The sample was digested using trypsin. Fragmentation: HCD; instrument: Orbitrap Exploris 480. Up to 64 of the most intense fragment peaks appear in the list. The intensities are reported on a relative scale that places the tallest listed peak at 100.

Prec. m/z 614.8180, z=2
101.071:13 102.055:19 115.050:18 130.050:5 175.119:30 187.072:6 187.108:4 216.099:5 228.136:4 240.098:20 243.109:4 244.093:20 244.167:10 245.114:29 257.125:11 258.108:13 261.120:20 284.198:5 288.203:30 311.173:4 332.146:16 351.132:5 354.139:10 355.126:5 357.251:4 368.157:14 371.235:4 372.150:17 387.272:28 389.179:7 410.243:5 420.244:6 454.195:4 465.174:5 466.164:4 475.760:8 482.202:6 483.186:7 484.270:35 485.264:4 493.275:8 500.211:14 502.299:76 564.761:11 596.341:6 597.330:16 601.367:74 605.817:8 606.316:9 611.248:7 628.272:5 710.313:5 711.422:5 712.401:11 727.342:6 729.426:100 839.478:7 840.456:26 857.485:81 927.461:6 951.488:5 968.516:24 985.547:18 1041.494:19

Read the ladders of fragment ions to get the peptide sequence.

The precursor's neutral mass is 1227.621 Da, given m/z 614.8180 and charge 2+.

For the y series, read from the C-terminus and start from water plus a proton (19.018):
y1 175.119: +156.101 = R
y2 288.203: +113.084 = L/I
y3 387.272: +99.069 = V
y4 502.299: +115.027 = D
y5 601.367: +99.068 = V
y6 729.426: +128.059 = Q
y7 857.485: +128.059 = Q
y8 985.547: +128.062 = Q
Last y ion to MH+: 243.08 = a gap that could be D + Q, or E + N, or G + W

Start at 1.007 (a proton) and follow the b series from the N-terminus:
b? 115.050: +114.043 = possibly N, or G + G
b? 244.093: +129.043 = E
b? 372.150: +128.057 = Q
b? 500.211: +128.061 = Q
b? 628.272: +128.061 = Q
b? 727.342: +99.070 = V

Combined: [gap 114.043]EQQQVDVLR. These steps give only the mass of each gap. L = Leu or Ile.

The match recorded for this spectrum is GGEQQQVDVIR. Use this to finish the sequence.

- GG: calculated 114.043, observed 114.043
Total: 1227.621 Da calculated, 1227.621 Da from the precursor.

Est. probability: 99%
Interpreted peaks:
729.426,y(6)
857.485,y(7)
502.299,y(4)
601.367,y(5)
484.270,y(8)-18^2
288.203,y(2)
175.119,y(1)
387.272,y(3)
840.456,y(7)-17
968.516,y(8)-17
240.098,EQ-18 internal
244.093,b(3)
102.055,immonium E
115.050,b(2)
985.547,y(8)
372.150,b(4)
500.211,b(5)
101.071,immonium Q
258.108,EQ internal
712.401,y(6)-17
257.125,QQ internal
354.139,b(4)-18
606.316,parent-18^2 M+1
493.275,y(8)^2
605.817,parent-18^2
839.478,y(7)-18
483.186,b(5)-17
611.248,b(6)-17
482.202,b(5)-18
727.342,b(7)
187.072,GE internal
420.244,y(7)-18^2
711.422,y(6)-18
628.272,b(6)
355.126,b(4)-17
216.099,a(3)
710.313,b(7)-17
228.136,QV internal